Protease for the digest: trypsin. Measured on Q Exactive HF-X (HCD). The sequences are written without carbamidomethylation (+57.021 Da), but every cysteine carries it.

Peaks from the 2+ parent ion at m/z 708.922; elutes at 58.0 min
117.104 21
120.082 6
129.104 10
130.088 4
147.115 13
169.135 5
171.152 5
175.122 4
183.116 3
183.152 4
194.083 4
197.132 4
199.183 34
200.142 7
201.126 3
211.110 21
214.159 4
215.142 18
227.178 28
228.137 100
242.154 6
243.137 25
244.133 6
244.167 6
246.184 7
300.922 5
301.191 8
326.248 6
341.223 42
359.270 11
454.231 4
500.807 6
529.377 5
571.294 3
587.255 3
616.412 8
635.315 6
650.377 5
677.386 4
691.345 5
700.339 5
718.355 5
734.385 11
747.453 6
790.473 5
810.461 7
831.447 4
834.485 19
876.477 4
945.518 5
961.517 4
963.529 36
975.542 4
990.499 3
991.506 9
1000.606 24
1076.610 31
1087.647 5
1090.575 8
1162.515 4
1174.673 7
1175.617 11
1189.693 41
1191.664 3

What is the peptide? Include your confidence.
VQLIESMSGILVK
Confidence: high, 99%

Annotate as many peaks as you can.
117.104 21 ?
120.082 6 ?
129.104 10 y_1-H2O
130.088 4 y_1-NH3
147.115 13 y_1
169.135 5 ?
171.152 5 ?
175.122 4 ?
183.116 3 ?
183.152 4 ?
194.083 4 ?
197.132 4 ?
199.183 34 int LI-CO
200.142 7 a_2
201.126 3 ?
211.110 21 b_2-NH3
214.159 4 int QL-CO
215.142 18 ?
227.178 28 int LI
228.137 100 b_2
242.154 6 int QL
243.137 25 ?
244.133 6 ?
244.167 6 ?
246.184 7 y_2
300.922 5 ?
301.191 8 ?
326.248 6 int ILV
341.223 42 b_3
359.270 11 y_3
454.231 4 ?
500.807 6 ?
529.377 5 y_5
571.294 3 ?
587.255 3 ?
616.412 8 y_6
635.315 6 ?
650.377 5 y_12-H2O++
677.386 4 ?
691.345 5 ?
700.339 5 ?
718.355 5 ?
734.385 11 ?
747.453 6 y_7
790.473 5 ?
810.461 7 ?
831.447 4 ?
834.485 19 y_8
876.477 4 ?
945.518 5 y_9-H2O
961.517 4 ?
963.529 36 y_9
975.542 4 ?
990.499 3 ?
991.506 9 ?
1000.606 24 ?
1076.610 31 y_10
1087.647 5 ?
1090.575 8 ?
1162.515 4 ?
1174.673 7 ?
1175.617 11 ?
1189.693 41 y_11
1191.664 3 ?
Probably co-isolated: IEVDNIVMEEVK [z=2] - 243.137 (b_2), 635.315 (y_5), 734.385 (y_6), 961.517 (y_8), 1175.617 (y_10)